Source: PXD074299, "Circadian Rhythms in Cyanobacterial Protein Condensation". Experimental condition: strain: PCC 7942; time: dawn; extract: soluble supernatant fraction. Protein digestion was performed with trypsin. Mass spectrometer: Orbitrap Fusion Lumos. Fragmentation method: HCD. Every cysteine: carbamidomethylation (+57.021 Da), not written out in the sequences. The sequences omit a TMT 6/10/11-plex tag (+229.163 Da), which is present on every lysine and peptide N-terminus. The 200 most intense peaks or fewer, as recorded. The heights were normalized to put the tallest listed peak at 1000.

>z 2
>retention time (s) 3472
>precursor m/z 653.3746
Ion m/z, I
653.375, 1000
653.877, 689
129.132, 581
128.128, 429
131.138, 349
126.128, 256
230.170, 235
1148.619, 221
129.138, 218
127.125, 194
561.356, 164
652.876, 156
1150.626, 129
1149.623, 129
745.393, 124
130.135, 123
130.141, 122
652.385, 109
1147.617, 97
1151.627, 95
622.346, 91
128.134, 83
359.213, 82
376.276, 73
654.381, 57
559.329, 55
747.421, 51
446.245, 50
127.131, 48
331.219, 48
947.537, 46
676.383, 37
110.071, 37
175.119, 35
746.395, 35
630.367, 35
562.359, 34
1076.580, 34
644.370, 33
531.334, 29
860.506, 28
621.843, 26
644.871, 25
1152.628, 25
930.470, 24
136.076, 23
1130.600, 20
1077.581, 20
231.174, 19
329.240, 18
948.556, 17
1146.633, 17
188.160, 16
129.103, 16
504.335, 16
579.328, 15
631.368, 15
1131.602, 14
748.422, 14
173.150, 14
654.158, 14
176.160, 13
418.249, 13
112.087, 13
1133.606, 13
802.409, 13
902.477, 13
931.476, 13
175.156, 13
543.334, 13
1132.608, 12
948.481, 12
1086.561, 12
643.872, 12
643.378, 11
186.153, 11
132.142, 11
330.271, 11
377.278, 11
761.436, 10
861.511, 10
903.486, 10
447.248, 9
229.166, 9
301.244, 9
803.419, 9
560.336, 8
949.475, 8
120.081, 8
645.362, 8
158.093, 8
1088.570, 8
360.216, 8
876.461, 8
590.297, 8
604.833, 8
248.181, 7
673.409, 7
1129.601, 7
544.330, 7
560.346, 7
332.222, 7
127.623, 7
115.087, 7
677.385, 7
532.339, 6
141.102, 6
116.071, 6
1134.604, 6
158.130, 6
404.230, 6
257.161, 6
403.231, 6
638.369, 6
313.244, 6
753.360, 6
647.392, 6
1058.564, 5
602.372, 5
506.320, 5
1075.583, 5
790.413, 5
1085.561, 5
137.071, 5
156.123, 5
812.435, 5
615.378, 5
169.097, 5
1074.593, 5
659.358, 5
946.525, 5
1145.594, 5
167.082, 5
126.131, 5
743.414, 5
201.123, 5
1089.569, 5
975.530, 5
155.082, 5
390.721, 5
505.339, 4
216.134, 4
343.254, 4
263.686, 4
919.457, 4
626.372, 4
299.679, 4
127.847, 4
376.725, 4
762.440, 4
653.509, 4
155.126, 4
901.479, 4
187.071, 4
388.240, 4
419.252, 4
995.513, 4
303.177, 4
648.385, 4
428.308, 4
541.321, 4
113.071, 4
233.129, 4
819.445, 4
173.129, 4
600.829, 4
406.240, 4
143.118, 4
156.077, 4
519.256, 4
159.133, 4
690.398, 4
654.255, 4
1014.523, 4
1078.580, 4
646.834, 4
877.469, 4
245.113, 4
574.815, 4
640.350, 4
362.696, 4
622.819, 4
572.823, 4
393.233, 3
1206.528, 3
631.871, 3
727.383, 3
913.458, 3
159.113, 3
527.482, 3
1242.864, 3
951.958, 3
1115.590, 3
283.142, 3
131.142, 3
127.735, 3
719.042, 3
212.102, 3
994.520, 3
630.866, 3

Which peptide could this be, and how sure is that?
ESLADGQK (99%)

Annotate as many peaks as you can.
reporter 126.128
reporter 126.131
reporter 127.125
reporter 127.131
reporter 128.128
reporter 128.134
reporter 129.132
reporter 129.138
reporter 130.135
reporter 130.141
reporter 131.138
reporter 131.142
reporter iso1 132.142
whole tag 230.170
whole tag iso1 231.174
a1 331.219
a1 iso1 332.222
b1 359.213
b1 iso1 360.216
y1 376.276
y1 iso1 377.278
a2 418.249
a2 iso1 419.252
b2 446.245
b2 iso1 447.248
y2 504.335
y2 iso1 505.339
a3 531.334
a3 iso1 532.339
b3-H2O 541.321
y3-NH3 544.330
b3 559.329
b3 iso1 560.336
y3 561.356
y3 iso1 562.359
a4 602.372
b4 630.367
b4 iso1 631.368
prec-H2O^2 644.370
prec-H2O^2 iso1 644.871
prec-H2O^2 iso2 645.362
prec^2 653.375
prec^2 iso1 653.877
prec^2 iso2 654.381
y4-NH3 659.358
y4 676.383
y4 iso1 677.385
b5-H2O 727.383
b5 745.393
b5 iso1 746.395
y5 747.421
y5 iso1 748.422
b6 802.409
b6 iso1 803.419
y6 860.506
y6 iso1 861.511
a7 902.477
a7 iso1 903.486
b7 930.470
b7 iso1 931.476
y7 947.537
y7 iso1 948.556

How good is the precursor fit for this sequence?
The expected m/z is 653.3744, making the error +0.4 ppm.

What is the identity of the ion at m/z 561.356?
The signal at m/z 561.356 corresponds to y3, namely the last 3 residues (GQK), charge 1+.